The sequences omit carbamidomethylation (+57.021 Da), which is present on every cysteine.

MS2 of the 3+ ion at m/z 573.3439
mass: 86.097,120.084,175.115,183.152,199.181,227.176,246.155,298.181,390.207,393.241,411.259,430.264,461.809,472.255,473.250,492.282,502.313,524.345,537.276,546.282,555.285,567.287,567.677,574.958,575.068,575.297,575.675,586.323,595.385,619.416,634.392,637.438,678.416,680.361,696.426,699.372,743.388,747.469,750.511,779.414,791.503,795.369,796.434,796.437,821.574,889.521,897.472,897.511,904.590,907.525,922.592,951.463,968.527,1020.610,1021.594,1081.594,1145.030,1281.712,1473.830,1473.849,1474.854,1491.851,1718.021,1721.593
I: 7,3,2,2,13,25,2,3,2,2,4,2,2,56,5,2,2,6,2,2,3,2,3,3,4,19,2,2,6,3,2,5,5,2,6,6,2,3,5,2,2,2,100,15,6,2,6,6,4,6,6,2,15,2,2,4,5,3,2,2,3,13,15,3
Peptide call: LLPLSLIATPNLPEAR
How sure: 90%
Could also be: LLPLSIIATPNLPEAR (prob. 5%)
Modified residues: none
Calculated mass: 1717.0138 Da
Mass error: -2.3 ppm
Matched intensity: 69%
Order not shown by the fragments: P3-L4, N11-L12, P13-E14, A15-R16
Peak identities, taking the likeliest candidate:
246.16 → y2
472.26 → y4
699.37 → y6
796.43 → y7
897.47 → y8
968.53 → y9
1081.59 → y10
1281.71 → y12
1491.85 → y14
227.18 → b2
524.35 → b5
637.44 → b6
750.51 → b7
922.59 → b9
779.41 → y7-NH3
390.21 → y7-NH3(2+)
1473.85 → y14-H2O
1474.85 → y14-NH3
619.42 → b6-H2O
904.59 → b9-H2O
199.18 → a2
567.68 → p-NH3(3+)
1718.02 → p
411.26 → int(LPLS)
595.39 → int(PLSLIA)
86.10 → immonium L/I

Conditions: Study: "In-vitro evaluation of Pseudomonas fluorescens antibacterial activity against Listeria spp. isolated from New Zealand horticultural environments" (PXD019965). Sample origin: Pseudomonas fluorescens. Experimental condition: material: cells; medium: BHI broth; time: 24 h growth; extract: whole-cell lysate, tryptic digest. The protease used was trypsin. MS used: TripleTOF 6600.